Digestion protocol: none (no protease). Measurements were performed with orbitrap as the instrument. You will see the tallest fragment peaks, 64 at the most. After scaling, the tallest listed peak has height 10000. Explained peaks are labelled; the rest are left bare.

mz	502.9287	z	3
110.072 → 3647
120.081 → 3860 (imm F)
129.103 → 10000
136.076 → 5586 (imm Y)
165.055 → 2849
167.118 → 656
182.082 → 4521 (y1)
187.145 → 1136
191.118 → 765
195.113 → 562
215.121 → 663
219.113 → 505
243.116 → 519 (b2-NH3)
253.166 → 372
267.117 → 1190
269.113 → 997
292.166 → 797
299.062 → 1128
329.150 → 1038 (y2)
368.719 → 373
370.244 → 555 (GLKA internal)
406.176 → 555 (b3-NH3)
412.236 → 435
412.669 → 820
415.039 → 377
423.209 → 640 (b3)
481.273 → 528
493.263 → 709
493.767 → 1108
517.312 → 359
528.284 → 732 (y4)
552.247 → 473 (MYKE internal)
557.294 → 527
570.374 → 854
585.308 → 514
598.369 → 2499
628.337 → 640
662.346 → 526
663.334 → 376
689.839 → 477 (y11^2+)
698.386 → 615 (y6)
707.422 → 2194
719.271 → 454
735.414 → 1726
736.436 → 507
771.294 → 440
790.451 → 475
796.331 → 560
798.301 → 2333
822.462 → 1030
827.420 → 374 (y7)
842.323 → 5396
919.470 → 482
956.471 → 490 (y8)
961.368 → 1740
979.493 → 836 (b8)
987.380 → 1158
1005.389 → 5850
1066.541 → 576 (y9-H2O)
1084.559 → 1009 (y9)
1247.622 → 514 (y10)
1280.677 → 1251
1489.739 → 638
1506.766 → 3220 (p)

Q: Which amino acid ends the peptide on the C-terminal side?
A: Tyrosine, i.e. Y.

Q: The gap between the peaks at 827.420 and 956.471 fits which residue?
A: The spacing comes out at 129.051. That corresponds to glutamate (E), residue mass 129.043.

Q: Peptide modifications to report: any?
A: Modifications to report: none.

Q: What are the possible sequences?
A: KMYKEEGLKAFY
How sure: 99%